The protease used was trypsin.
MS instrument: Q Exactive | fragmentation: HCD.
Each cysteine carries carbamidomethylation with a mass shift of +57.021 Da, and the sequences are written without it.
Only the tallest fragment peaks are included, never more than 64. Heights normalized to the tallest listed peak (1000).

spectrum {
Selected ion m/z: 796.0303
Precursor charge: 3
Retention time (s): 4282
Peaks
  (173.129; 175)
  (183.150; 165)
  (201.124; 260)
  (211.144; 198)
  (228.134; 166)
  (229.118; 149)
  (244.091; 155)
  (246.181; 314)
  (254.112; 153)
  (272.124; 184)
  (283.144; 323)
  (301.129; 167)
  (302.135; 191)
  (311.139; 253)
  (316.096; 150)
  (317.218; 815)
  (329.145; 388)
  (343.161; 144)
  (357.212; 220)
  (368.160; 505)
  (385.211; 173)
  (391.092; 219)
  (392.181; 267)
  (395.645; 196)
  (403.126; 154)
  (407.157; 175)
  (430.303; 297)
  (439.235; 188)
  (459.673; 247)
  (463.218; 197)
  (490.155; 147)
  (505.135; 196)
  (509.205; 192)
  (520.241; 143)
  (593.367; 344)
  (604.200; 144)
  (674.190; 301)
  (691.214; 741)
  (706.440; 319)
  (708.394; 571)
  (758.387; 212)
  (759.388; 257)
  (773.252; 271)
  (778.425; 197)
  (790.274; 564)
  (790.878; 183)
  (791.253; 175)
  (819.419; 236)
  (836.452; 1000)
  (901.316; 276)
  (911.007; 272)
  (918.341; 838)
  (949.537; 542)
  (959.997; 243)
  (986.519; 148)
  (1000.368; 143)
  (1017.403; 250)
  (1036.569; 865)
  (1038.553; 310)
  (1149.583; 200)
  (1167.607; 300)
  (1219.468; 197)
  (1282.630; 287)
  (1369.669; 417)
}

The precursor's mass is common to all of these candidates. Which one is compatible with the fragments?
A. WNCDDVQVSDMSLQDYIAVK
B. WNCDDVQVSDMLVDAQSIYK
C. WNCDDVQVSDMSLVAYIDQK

A. Ion matches (b and y): 16 for A, 10 for B and 12 for C.

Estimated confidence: secure
Labelled peaks: 173.129 = internal SL-CO; 201.124 = internal SL; 228.134 = internal VQ; 244.091 = internal QD; 246.181 = y2; 301.129 = b2; 302.135 = internal VSD; 317.218 = y3; 343.161 = internal DVQ; 391.092 = internal CDD; 392.181 = internal DYI; 407.157 = internal QDY; 430.303 = y4; 463.218 = internal DYIA; 505.135 = internal NCDD; 520.241 = internal LQDY; 593.367 = y5; 674.190 = b5-NH3; 691.214 = b5; 708.394 = y6; 773.252 = b6-NH3; 819.419 = y7-NH3; 836.452 = y7; 901.316 = b7-NH3; 918.341 = b7; 949.537 = y8; 1017.403 = b8; 1036.569 = y9; 1167.607 = y10; 1219.468 = b10; 1282.630 = y11; 1369.669 = y12